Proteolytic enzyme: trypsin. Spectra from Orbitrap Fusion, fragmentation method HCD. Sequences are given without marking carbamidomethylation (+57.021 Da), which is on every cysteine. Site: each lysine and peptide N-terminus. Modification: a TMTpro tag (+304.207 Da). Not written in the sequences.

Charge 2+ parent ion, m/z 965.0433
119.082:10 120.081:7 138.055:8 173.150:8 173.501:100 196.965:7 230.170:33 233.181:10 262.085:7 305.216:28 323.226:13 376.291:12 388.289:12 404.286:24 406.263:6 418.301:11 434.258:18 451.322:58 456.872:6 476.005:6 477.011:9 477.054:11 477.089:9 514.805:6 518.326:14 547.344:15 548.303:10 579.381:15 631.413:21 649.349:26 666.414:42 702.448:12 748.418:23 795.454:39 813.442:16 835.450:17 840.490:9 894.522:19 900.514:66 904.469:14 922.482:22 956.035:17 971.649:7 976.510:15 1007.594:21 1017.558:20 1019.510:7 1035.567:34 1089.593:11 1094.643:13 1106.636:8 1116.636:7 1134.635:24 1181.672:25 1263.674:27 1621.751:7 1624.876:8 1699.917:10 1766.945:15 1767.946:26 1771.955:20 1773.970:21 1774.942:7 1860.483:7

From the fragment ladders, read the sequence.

The 2+ precursor ion, m/z 965.0433, has neutral mass 1928.072 Da.

y ladder (C-terminus first), start = water + proton (19.018):
y1 451.322: +432.304 = K(+304.21)
y2 579.381: +128.059 = Q
y3 666.414: +87.033 = S
y4 795.454: +129.040 = E
y5 894.522: +99.068 = V
y7 1094.643: +200.121 = a gap consistent with L/I + S, or T + V
y8 1181.672: +87.029 = S
From the end of the y ladder to the whole peptide (MH+): 747.41 = residues left unassigned

b ions, from the N-terminus, starting at a proton (1.007):
b1 434.258: +433.251 = E with the terminal +304.21
b2 548.303: +114.045 = N
b3 649.349: +101.046 = T
b4 748.418: +99.069 = V
b5 835.450: +87.032 = S
b6 922.482: +87.032 = S
b7 1035.567: +113.085 = L/I
b8 1134.635: +99.068 = V
b9 1263.674: +129.039 = E
The whole peptide (MH+ - H2O) lies 647.39 above the last b ion, matching residues left unassigned

The match is ENTVSSLVESQK (calculated mass 1928.071 Da). The steps do not tell L from I, so the letters chosen there are not shown by the ladders.

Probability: 0.99
Peak annotations: 305.216: tag ion, 406.263: a1, 434.258: b1, 451.322: y1, 548.303: b2, 579.381: y2, 649.349: b3, 666.414: y3, 748.418: b4, 795.454: y4, 835.450: b5, 894.522: y5, 904.469: b6-H2O, 922.482: b6, 956.035: precursor-H2O++, 1017.558: b7-H2O, 1035.567: b7, 1094.643: y7, 1106.636: a8, 1134.635: b8, 1181.672: y8, 1263.674: b9